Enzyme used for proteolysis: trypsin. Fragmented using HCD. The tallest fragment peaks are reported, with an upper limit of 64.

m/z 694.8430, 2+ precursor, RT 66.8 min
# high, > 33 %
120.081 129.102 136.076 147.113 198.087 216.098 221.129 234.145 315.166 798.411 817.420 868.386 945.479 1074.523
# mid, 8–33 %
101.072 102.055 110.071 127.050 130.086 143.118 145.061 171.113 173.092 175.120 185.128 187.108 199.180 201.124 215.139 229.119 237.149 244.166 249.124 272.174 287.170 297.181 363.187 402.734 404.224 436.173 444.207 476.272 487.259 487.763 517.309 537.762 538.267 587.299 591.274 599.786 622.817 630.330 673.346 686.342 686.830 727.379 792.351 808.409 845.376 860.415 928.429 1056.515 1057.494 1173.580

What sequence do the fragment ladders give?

The precursor appears at m/z 694.8430 with charge 2+; its neutral mass is 1387.671 Da.

y-ion series, C-terminus onward, starting at 19.018 (water plus a proton):
y1 147.113: +128.095 = K
y2 234.145: +87.032 = S
y3 363.187: +129.042 = E
y4 476.272: +113.085 = L/I
y6 727.379: +251.107 = a gap, perhaps H + N
y7 798.411: +71.032 = A
y8 945.479: +147.068 = F
y9 1074.523: +129.044 = E
y10 1173.580: +99.057 = V
Final y -> MH+: 215.10 = a gap, perhaps N + T, or Q + S

b series | from N-terminus | start H+ (1.007):
b? 145.061: +144.054 = a gap, perhaps G + S
b? 216.098: +71.037 = A
b? 315.166: +99.068 = V
b? 444.207: +129.041 = E
b? 591.274: +147.067 = F

From these steps alone: [144.054]AVEFA[251.107]LESK. L = Leu or Ile.

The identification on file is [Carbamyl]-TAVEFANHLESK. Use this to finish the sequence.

144.054 Da is [Carbamyl]-T, whose residues add up to 144.053.
251.107 Da is NH, whose residues add up to 251.102.
The peptide's calculated mass is 1387.673 Da.

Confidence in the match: very strong, 99%
Explained peaks: y1 = 147.113 | y2 = 234.145 | y3 = 363.187 | y4 = 476.272 | y6 = 727.379 | y7 = 798.411 | y8 = 945.479 | y9 = 1074.523 | y9^2 = 537.762 | y10 = 1173.580 | y10^2 = 587.299 | y11^2 = 622.817 | b1 = 145.061 | b2 = 216.098 | b3 = 315.166 | b4 = 444.207 | b5 = 591.274 | y1-18 = 129.102 | y1-17 = 130.086 | y9-18 = 1056.515 | y9-17 = 1057.494 | b2-18 = 198.087 | a3 = 287.170 | int(AV-28) = 143.118 | int(AV) = 171.113 | int(VE-28) = 201.124 | int(VE) = 229.119 | immonium E = 102.055 | immonium H = 110.071 | immonium F = 120.081 | y9^2+i = 538.267